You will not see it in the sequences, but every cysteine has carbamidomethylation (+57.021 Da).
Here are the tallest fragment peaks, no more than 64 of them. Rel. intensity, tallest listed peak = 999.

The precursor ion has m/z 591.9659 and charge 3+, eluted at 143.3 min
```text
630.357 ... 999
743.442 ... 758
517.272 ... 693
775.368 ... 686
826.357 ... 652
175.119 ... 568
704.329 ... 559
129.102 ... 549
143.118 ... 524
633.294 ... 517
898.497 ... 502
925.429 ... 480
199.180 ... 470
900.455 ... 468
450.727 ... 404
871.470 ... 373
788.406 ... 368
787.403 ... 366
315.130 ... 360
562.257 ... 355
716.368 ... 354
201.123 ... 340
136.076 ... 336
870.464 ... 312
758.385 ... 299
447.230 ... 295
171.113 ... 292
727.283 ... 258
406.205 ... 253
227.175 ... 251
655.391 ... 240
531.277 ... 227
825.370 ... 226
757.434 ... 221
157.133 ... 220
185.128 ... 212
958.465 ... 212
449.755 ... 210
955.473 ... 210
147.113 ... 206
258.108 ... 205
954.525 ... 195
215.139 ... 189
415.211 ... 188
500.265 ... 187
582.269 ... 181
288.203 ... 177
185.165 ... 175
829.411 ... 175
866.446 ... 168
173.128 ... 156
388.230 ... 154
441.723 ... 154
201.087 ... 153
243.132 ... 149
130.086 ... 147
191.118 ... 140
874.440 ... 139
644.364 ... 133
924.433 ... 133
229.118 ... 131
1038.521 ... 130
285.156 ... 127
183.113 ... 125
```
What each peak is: 175.119 y1; 447.230 y4; 562.257 y5; 633.294 y6; 704.329 y7; 775.368 y8; 874.440 y9; 829.411 b7; 415.211 b7^2; 900.455 b8; 450.727 b8^2; 500.265 b9^2; 406.205 b7-H2O^2; 441.723 b8-H2O^2; 258.108 internal AAD
Peptide: MKT(+27.99)PLTEAVAAADSQGR
P(correct): 35%
Competing matches: MKTPLT(+27.99)EAVAAADSQGR (35%); (+27.99)-MKTPLTEAVAAADSQGR (10%)
The site of the modification is ambiguous.

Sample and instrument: The sample was digested using trypsin. Acquisition: HCD on Q Exactive.